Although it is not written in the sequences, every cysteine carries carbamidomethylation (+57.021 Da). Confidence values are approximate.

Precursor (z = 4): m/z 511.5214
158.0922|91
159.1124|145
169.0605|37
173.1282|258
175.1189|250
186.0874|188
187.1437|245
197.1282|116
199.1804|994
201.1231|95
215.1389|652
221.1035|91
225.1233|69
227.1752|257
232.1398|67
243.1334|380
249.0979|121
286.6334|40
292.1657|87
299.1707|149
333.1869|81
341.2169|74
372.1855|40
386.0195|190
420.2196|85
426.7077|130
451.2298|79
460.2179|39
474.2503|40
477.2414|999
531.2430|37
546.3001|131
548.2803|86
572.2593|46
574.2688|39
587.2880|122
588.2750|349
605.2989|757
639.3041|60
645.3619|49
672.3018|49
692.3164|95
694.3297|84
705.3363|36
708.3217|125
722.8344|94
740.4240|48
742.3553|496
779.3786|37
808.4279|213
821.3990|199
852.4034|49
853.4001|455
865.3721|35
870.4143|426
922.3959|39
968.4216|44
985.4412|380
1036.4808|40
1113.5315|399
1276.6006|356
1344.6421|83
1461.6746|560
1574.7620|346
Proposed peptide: LILELGQYKDQHQGSTGR
Reliability: confident
Modifications: none; Chemical formula: C88H143N27O29; Precursor mass error: +1.0 ppm; Explained intensity: 72%; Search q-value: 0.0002; Observed mass: 2042.056 Da
Fragment ions:
477.2414  y5
199.1804  a2
605.2989  y6
215.1389  int LE-CO
1461.6746  y13
742.3553  y7
870.4143  y8
1113.5315  y10
243.1334  int LE
985.4412  y9
1276.6006  y11
588.2750  y6-NH3
1574.7620  y14
227.1752  b2
175.1189  y1
186.0874  int GQ
299.1707  int LGQ
426.7077  y8-H2O^2
587.2880  y6-H2O
722.8344  y13-NH3^2
158.0922  y1-NH3
292.1657  int YK
420.2196  y4
333.1869  y3
225.1233  int LE-H2O
232.1398  y2
852.4034  y15^2
968.4216  y9-NH3
372.1855  int KDQ
460.2179  y5-NH3
779.3786  y14-NH3^2

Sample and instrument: The sample: organism: Carassius carassius. The proteins underwent trypsin digestion. Instrument used: Q Exactive.